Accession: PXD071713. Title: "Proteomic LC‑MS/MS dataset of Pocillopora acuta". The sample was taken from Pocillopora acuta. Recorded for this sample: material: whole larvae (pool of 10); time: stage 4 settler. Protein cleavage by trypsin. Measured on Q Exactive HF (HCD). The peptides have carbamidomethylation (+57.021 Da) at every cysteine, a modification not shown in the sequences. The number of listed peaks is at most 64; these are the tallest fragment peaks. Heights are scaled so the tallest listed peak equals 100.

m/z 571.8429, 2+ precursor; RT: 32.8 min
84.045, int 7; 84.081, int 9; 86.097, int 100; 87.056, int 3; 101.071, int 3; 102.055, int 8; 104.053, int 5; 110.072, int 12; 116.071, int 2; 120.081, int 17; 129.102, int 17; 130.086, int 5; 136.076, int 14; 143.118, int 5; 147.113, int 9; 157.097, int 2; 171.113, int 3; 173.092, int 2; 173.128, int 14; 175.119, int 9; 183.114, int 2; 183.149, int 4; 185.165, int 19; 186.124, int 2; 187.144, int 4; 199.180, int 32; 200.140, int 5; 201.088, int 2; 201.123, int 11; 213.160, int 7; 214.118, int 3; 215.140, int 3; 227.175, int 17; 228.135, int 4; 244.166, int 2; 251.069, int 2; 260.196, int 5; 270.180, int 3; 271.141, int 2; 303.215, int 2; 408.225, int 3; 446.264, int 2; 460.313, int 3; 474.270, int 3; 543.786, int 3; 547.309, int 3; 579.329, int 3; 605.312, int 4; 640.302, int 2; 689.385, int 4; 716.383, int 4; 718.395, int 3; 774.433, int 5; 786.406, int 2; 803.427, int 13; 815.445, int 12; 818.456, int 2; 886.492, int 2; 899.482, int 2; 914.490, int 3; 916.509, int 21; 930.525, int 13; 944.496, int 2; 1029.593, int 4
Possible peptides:
- ILLNNDSLLK - high
Elemental formula: C51H91N13O16 | Bond coverage: 7 of 9 | Neutral mass: 1141.671 Da
What each peak is: 84.081: imm(K-NH3) | 86.097: imm(L/I) | 87.056: imm(N) | 129.102: y1-H2O | 130.086: y1-NH3 | 147.113: y1 | 173.128: internal SL-CO | 183.114: internal SL-H2O | 199.180: a2 | 200.140: internal LN-CO | 201.123: internal SL | 227.175: b2 | 228.135: internal LN | 260.196: y2 | 460.313: y4 | 689.385: y6 | 786.406: y7-NH3 | 803.427: y7 | 899.482: y8-NH3 | 916.509: y8 | 1029.593: y9